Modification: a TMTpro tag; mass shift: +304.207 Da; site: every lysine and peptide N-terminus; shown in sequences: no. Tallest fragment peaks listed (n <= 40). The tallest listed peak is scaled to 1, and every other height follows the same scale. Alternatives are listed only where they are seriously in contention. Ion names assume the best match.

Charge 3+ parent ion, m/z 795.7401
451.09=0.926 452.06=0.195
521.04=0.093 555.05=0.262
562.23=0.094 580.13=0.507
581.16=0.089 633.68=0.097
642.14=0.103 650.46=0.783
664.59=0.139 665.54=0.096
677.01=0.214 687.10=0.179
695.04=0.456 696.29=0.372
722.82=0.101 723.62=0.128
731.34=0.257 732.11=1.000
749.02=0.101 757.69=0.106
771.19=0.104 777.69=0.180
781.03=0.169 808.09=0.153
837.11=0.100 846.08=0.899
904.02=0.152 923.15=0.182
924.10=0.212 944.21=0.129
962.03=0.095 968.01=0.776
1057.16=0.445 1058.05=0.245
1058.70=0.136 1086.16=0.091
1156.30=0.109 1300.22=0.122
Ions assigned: 451.09 y1, 452.06 y1 13C, 555.05 b2, 580.13 y2, 581.16 y2 13C, 650.46 b8++, 664.59 y8++, 677.01 y3-H2O, 695.04 y3, 722.82 b9-H2O++, 732.11 b9++, 781.03 b4, 808.09 y4, 846.08 b11++, 923.15 y5, 944.21 b5, 968.01 b13++, 1057.16 b6, 1058.05 b6 13C, 1086.16 y6
Proposed peptide: SYPEYINQYDLDEK [99%]
PTMs: only the fixed ones
Formula: C96[13C]14H163N19[15N]4O35
Calculated monoisotopic mass: 2384.2033 Da
Backbone bonds with an ion: 10 of 13
Source protein: Deoxyuridylate hydroxymethyltransferase (P31654)
Neutral mass: 2384.198 Da

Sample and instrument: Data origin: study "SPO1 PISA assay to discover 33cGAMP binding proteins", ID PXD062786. The origin of the sample is Bacillus phage SPO1. Recorded for this sample: material: phage-infected cell lysate; extract: soluble protein after heat treatment (PISA); multiplexed conditions: buffer control, 3′3′-cGAMP 200 µM, 3′3′-cGG 200 µM; heat gradient 48–58 °C. The protease used was trypsin. MS instrument: Orbitrap Eclipse | fragmentation: CID. Fragment tolerance: 0.5 m/z.